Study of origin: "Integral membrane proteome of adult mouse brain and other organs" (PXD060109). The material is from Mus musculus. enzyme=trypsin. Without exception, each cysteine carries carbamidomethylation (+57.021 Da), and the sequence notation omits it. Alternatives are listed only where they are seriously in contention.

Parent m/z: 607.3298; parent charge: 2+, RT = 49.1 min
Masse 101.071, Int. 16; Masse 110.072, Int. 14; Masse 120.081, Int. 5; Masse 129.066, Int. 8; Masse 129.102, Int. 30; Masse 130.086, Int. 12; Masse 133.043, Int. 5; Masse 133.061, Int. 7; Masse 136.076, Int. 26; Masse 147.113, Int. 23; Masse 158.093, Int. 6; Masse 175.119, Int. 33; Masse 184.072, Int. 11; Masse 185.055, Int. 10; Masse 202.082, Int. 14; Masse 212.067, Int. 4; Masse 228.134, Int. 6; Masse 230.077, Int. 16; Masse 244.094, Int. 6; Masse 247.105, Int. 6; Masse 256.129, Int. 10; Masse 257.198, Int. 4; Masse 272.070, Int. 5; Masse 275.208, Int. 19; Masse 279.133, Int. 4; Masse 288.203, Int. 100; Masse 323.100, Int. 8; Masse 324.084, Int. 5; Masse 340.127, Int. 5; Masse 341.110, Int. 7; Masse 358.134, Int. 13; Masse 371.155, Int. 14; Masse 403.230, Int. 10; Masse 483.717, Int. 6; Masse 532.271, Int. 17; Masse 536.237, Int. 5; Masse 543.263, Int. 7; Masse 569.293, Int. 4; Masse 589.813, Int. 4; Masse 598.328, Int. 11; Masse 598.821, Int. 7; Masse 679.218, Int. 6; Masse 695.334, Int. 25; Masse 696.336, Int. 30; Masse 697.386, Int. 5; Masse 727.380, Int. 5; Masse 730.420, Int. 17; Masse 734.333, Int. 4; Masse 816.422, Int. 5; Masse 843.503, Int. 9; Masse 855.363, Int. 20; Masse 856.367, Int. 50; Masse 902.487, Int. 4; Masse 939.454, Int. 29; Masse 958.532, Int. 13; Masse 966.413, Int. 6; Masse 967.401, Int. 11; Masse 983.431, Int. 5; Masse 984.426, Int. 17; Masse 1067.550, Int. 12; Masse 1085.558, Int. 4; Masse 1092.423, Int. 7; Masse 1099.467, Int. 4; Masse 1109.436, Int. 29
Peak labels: y1 +K (147.113); y2 +K (275.208); y6 (730.420); y7 +I (843.503); y8 +D (958.532); b2 +(+27.99)-NL (256.129); b3 +D (371.155); b6 +ISR (727.380); b8 +PD (939.454); b9 +K (1067.550); y1-H2O (129.102); y1-NH3 (130.086); y2-H2O (257.198); a2 (228.134); prec-H2O++ (598.328); prec-NH3++ (598.821)
Putative peptide: (+27.99)-NLDISRPDKK - 0.80
Neutral mass: 1212.645 Da